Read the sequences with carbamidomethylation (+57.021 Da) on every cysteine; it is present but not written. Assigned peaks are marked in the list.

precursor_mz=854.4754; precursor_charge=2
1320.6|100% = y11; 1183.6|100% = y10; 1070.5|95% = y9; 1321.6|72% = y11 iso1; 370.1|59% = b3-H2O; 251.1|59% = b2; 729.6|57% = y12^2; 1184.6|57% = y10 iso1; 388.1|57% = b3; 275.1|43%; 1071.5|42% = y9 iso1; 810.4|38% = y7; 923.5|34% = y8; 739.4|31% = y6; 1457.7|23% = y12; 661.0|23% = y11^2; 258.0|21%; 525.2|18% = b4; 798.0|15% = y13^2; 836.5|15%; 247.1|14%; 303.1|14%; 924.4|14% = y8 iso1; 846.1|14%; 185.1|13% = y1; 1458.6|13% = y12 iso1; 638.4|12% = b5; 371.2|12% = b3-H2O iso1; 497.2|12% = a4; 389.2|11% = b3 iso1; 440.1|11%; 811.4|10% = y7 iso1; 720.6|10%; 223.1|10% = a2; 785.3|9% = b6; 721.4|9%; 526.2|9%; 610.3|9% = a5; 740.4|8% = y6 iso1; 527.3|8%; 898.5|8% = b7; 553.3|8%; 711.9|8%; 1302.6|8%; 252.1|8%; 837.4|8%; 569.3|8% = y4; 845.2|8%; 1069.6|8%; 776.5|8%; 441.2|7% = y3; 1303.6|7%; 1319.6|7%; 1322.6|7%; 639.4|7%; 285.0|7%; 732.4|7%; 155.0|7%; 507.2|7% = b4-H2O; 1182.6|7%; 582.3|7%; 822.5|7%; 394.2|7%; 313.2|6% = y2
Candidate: LHHHLFLAGLQQQR[+10.0083]
Estimated probability: 0.99
Modifications: a heavy SILAC label on R14
Calculated mass: 1706.9357 Da
Mass error: +0.3 ppm
Share of listed intensity explained: 77%
Source protein: Histone deacetylase 7 (HDAC7, Q8WUI4)
Protein positions: 28-41
Residues whose order the peaks leave open: G9-L10

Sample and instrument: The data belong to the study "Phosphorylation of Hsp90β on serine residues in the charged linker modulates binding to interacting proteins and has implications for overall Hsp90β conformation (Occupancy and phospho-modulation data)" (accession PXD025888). Organism(s): Homo sapiens. The experiment used Orbitrap Fusion as its mass spectrometer. Fragment m/z values are accurate only to about 0.5.